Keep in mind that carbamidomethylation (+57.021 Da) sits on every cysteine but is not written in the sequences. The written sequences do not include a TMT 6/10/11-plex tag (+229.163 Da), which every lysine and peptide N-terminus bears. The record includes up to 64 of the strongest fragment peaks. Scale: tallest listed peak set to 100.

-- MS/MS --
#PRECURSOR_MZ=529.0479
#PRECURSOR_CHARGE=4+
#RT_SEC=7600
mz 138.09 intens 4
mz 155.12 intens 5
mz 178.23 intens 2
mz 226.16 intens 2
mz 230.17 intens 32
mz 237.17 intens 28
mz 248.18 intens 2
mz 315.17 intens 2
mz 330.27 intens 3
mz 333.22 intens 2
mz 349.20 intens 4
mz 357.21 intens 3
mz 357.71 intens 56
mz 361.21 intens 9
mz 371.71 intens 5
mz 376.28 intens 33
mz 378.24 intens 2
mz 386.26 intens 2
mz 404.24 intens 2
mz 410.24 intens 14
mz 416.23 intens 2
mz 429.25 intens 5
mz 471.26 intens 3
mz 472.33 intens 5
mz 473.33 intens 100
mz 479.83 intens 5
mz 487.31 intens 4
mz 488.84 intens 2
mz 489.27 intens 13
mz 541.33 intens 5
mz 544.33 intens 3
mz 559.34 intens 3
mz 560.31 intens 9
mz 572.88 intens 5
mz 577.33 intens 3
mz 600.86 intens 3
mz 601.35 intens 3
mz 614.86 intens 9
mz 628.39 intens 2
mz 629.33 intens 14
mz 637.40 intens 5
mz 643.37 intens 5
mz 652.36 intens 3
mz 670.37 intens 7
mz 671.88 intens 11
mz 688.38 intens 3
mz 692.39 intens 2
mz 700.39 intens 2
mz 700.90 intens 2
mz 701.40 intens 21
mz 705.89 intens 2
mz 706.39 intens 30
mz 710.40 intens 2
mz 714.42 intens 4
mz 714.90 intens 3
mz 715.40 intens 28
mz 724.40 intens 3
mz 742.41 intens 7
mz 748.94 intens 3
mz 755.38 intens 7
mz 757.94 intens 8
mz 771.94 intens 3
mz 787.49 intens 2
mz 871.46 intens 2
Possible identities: {"MQAS[+79.9663]IEKGGSLPK": "near certain"}
Formula: C81[13C]12H161N19[15N]3O28PS
Precursor mass error: +0.1 ppm
Matched intensity: 60%
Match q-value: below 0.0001
Taxon: Mus musculus
Neutral mass: 2112.162 Da
Order not fixed by the main ion series: S4-I5, G8-L11
Fragment ions: y2 at 473.33, y1 at 376.28, whole tag at 230.17, b10-H3PO4++ at 715.40, y2++ at 237.17, b4-H3PO4 at 629.33, b2 at 489.27, b9-H3PO4++ at 671.88, b1 at 361.21, b3 at 560.31, b7-H3PO4++ at 614.86, b10-H2O++ at 755.38, b5-H3PO4 at 742.41, b8-H3PO4++ at 643.37, y7++ at 572.88, y8++ at 637.40, int(EK) at 487.31, int(KGGS) at 559.34, b2-H2O at 471.26, int(EKGG) at 601.35, int(EKG) at 544.33, b11-H3PO4++ at 771.94, b6-H3PO4 at 871.46, y6 at 787.49, y8-H2O++ at 628.39, a1 at 333.22, int(GGSL) at 315.17

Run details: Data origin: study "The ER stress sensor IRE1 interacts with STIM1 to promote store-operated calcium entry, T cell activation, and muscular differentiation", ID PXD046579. Origin (species): Mus musculus. Peptides were generated by digestion with trypsin. Precursors were fragmented using HCD; instrument: Orbitrap Fusion Lumos.